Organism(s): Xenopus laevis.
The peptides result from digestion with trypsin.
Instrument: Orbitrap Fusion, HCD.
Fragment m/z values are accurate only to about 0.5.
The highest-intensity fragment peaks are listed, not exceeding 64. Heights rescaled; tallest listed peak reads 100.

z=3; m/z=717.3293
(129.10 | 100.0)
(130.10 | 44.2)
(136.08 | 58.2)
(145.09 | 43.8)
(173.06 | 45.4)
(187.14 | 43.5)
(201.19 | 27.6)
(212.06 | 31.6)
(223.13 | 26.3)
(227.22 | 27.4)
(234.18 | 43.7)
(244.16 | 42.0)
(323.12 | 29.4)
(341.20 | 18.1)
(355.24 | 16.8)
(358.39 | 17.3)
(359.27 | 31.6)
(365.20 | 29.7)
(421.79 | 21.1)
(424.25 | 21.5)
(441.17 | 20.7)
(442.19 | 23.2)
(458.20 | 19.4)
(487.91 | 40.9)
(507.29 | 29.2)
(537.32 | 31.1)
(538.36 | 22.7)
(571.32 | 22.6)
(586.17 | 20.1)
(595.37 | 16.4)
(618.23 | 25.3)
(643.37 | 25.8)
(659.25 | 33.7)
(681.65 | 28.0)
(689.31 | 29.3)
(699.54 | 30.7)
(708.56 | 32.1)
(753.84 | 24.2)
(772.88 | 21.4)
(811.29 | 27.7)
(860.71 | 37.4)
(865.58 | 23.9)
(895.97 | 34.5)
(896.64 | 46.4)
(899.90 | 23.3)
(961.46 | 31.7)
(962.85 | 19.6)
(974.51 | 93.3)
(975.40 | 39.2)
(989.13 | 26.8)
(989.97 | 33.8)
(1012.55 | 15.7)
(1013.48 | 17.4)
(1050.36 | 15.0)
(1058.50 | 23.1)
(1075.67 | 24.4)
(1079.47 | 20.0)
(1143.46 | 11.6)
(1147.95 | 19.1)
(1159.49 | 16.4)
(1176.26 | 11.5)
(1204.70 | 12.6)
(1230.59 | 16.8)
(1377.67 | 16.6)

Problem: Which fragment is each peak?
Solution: 234.18 -> y_2 +SK, 365.20 -> y_3 +M, 507.29 -> y_5 +AA, 1058.50 -> y_10, 1159.49 -> y_11 +T, 1230.59 -> y_12 +A, 1377.67 -> y_13 +F, 689.31 -> y_13 2+, 753.84 -> y_14 2+ +E, 860.71 -> y_16 2+ +DV, 896.64 -> y_17 2+ +A, 173.06 -> b_2 +AT, 359.27 -> b_4 +GE, 772.88 -> b_15 2+, 129.10 -> y_1-H2O, 571.32 -> y_11-H2O 2+, 212.06 -> b_3-H2O, 341.20 -> b_4-H2O, 145.09 -> a_2

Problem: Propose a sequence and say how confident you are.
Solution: ATGEADVEFATHEDAVAAMSK (confidence 99%)

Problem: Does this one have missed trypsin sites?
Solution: Missed cleavages: none.